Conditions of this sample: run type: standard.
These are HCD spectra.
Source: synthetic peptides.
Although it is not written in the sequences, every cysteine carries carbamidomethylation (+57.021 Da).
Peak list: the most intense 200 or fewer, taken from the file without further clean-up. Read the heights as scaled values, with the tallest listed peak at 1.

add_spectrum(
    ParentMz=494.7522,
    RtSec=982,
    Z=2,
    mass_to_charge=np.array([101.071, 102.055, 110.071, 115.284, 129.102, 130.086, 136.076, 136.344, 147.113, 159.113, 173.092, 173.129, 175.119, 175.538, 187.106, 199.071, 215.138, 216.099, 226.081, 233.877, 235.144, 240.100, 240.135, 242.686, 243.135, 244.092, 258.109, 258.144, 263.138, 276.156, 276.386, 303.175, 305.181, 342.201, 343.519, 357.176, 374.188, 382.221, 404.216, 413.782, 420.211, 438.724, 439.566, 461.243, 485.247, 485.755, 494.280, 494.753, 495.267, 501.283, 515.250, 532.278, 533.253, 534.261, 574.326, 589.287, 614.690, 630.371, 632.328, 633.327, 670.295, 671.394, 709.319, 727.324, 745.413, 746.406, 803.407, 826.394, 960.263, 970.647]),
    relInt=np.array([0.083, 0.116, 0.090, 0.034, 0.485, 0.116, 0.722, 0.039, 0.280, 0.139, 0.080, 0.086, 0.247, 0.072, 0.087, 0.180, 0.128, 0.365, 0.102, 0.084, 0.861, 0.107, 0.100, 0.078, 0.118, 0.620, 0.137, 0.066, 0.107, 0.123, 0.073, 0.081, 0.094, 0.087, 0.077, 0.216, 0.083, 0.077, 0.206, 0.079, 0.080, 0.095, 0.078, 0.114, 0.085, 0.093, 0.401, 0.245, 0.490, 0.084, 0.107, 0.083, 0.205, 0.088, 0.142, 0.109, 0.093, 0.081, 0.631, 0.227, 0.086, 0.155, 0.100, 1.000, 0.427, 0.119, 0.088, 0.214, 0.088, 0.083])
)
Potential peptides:
1. NEIVEQEK 0.99
PTMs: none
Precursor error: +2.6 ppm
Bond coverage: 6 of 7
Precursor neutral mass: 987.490 Da
Residues the ladder does not order: N1-E2
Fragment assignments: 147.11 = y1; 276.16 = y2; 404.22 = y3; 533.25 = y4; 632.33 = y5; 745.41 = y6; 244.09 = b2; 357.18 = b3; 129.10 = y1-H2O; 130.09 = y1-NH3; 258.14 = y2-H2O; 515.25 = y4-H2O; 226.08 = b2-H2O; 216.10 = a2; 485.76 = parent-H2O 2+; 494.75 = parent 2+; 342.20 = int EIV; 101.07 = immonium Q; 102.06 = immonium E; 534.26 = y4 iso1; 633.33 = y5 iso1